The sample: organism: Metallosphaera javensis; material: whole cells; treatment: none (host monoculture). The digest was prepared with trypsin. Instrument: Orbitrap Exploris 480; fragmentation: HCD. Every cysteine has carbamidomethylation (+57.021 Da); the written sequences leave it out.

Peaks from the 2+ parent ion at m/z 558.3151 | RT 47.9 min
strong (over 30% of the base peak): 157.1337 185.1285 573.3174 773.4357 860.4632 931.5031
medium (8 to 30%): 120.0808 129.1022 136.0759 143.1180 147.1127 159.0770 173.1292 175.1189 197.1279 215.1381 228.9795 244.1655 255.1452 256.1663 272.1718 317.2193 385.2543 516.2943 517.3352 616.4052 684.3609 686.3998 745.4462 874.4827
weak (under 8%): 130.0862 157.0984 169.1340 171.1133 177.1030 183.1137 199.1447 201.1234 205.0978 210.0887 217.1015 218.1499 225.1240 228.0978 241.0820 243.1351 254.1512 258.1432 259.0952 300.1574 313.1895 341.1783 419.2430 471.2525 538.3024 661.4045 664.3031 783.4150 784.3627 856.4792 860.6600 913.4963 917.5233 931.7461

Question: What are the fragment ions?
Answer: y1 (175.1189) | y2 (272.1718) | y3 (385.2543) | y4 (516.2943) | y5 (573.3174) | y6 (686.3998) | y7 (773.4357) | y8 (860.4632) | y9 (931.5031) | b2 (185.1285) | b3 (256.1663) | y2-NH3 (255.1452) | y9-H2O (913.4963) | a2 (157.1337) | internal LG-CO (143.1180) | internal AS (159.0770) | internal LG (171.1133) | internal SL-CO (173.1292) | internal SL-H2O (183.1137) | internal SL (201.1234) | internal SLG (258.1432)

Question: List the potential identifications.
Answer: ALASSLGMIPR
Reliability: 0.99